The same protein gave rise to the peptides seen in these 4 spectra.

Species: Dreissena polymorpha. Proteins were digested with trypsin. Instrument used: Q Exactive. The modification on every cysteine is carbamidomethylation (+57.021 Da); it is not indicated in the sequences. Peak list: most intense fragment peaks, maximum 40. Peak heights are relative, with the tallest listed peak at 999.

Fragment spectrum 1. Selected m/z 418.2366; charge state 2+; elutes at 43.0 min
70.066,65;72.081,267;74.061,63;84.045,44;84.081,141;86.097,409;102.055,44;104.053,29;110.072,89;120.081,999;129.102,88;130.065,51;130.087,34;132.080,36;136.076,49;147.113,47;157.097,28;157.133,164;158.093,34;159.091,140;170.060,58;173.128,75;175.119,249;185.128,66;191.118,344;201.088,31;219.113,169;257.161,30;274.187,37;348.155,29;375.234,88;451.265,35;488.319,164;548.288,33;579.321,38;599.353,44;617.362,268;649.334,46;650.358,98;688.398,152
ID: FAELTVR - 0.99
Identified fragments: 175.119: y1; 274.187: y2; 375.234: y3; 488.319: y4; 617.362: y5; 688.398: y6; 219.113: b2; 348.155: b3; 158.093: y1-NH3; 257.161: y2-NH3; 599.353: y5-H2O; 191.118: a2; 201.088: AE internal; 72.081: Imm-V; 74.061: Imm-T; 84.045: Imm-E-H2O; 86.097: Imm-L/I; 102.055: Imm-E; 120.081: Imm-F

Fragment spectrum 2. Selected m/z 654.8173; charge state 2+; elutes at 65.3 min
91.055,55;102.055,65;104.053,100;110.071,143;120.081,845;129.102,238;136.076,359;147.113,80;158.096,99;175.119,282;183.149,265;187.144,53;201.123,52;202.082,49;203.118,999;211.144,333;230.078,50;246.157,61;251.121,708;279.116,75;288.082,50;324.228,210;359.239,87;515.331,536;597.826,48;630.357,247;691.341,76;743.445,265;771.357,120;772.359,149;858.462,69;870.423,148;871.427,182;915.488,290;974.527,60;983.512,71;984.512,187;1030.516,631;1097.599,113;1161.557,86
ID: FMDGDIDGVIAR - 0.99
Identified fragments: 175.119: y1; 246.157: y2; 359.239: y3; 515.331: y5; 630.357: y6; 743.445: y7; 858.462: y8; 915.488: y9; 1030.516: y10; 1161.557: y11; 279.116: b2; 251.121: a2; 288.082: DGD internal; 104.053: Imm-M; 120.081: Imm-F

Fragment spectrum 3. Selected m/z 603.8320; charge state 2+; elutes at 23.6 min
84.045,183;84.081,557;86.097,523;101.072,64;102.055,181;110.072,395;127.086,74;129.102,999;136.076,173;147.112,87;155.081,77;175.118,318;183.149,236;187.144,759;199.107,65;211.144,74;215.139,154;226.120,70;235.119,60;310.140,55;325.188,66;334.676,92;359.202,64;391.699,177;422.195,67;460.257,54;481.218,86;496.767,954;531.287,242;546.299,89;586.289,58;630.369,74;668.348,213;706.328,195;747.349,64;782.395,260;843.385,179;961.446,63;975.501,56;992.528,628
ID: TIPINHATPSR - 0.99
Identified fragments: 175.118: y1; 359.202: y3; 460.257: y4; 531.287: y5; 668.348: y6; 334.676: y6²⁺; 782.395: y7; 391.699: y7²⁺; 992.528: y9; 496.767: y9²⁺; 215.139: b2; 975.501: y9-NH3; 187.144: a2; 183.149: IP-CO internal; 199.107: TP internal; 211.144: IP internal; 325.188: PIN internal; 86.097: Imm-L/I; 110.072: Imm-H

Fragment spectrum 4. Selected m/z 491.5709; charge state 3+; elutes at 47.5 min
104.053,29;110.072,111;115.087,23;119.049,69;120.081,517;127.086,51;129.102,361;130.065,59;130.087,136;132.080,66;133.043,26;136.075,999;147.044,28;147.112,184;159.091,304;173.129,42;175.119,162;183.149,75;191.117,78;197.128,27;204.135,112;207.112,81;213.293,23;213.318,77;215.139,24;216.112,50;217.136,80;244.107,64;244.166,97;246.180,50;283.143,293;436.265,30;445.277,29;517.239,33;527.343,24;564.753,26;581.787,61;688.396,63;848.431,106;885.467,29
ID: YFAGWCDKIQGK - 0.99
Identified fragments: 147.112: y1; 204.135: y2; 445.277: y4; 688.396: y6; 848.431: y7; 581.787: y10²⁺; 129.102: y1-H2O; 130.087: y1-NH3; 283.143: a2; 216.112: GW-CO internal; 244.107: GW internal; 120.081: Imm-F; 133.043: Imm-C(cam); 136.075: Imm-Y; 159.091: Imm-W

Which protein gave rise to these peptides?
formyltetrahydrofolate dehydrogenase (DPMN_000340, A0A9D4RPE9).

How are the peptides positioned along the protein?
YFAGWCDKIQGK (809-820), TIPINHATPSR (821-831), FAELTVR (886-892), FMDGDIDGVIAR (1092-1103).

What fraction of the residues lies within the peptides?
Of the 1181 residues in the protein, the peptides cover 42, or 4%.